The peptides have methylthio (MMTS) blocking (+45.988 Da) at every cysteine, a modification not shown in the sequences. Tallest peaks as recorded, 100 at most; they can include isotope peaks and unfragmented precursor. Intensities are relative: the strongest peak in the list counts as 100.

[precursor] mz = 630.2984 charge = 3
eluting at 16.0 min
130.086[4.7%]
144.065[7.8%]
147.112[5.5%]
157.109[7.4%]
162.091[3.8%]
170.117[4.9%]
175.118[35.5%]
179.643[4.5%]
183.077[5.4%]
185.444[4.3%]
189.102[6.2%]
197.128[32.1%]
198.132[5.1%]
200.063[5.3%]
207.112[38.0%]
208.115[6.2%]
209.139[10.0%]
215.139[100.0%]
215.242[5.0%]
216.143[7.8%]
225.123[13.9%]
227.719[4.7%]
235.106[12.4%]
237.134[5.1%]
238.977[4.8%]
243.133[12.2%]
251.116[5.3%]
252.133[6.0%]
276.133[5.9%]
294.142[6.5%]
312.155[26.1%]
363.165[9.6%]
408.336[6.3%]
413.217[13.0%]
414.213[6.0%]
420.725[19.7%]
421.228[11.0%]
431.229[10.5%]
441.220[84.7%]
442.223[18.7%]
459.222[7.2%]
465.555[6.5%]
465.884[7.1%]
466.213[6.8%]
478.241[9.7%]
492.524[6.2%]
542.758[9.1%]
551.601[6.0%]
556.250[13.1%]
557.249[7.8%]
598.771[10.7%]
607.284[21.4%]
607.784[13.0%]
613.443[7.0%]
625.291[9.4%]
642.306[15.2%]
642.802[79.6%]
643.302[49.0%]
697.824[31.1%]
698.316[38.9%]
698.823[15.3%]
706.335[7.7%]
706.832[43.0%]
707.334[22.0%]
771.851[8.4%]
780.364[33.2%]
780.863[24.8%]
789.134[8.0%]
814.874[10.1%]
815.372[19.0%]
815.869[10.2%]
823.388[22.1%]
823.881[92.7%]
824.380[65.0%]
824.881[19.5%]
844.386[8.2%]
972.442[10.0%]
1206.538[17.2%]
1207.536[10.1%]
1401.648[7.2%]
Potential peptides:
  ELSFQAEEDRKN[Deamidated]HER: confident, 98%
Mods: deamidation on N12
Molecular formula: C78H121N25O30
Calculated mass: 1887.8711 Da
Error: +1.2 ppm
Matched intensity: 76%
Cleavages seen: 11 of 14
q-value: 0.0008
Fragment annotation:
- 175.118: y1
- 441.220: y3
- 556.250: y4
- 420.725: y6^2
- 478.241: y7^2
- 542.758: y8^2
- 607.284: y9^2
- 642.802: y10^2
- 706.832: y11^2
- 780.364: y12^2
- 823.881: y13^2
- 243.133: b2
- 157.109: y1-H2O
- 598.771: y9-NH3^2
- 697.824: y11-H2O^2
- 698.316: y11-NH3^2
- 771.851: y12-NH3^2
- 814.874: y13-H2O^2
- 815.372: y13-NH3^2
- 225.123: b2-H2O
- 312.155: b3-H2O
- 459.222: b4-H2O
- 215.139: a2
- 207.112: SF-CO internal
- 235.106: SF internal
- 276.133: FQ internal
- 363.165: SFQ internal
- 208.115: SF-CO internal iso1
- 216.143: a2 iso1
- 421.228: y6^2 iso1
- 442.223: y3 iso1
- 557.249: y4 iso1
- 607.784: y9^2 iso1
- 643.302: y10^2 iso1
- 698.823: y11-NH3^2 iso1
- 707.334: y11^2 iso1
- 780.863: y12^2 iso1
- 815.869: y13-NH3^2 iso1
- 824.380: y13^2 iso1
- 824.881: y13^2 iso2

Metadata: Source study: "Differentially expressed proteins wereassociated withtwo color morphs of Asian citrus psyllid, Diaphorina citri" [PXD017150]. Taxonomy: Diaphorina citri. Digestion of the proteins employed trypsin. Instrument = Q Exactive.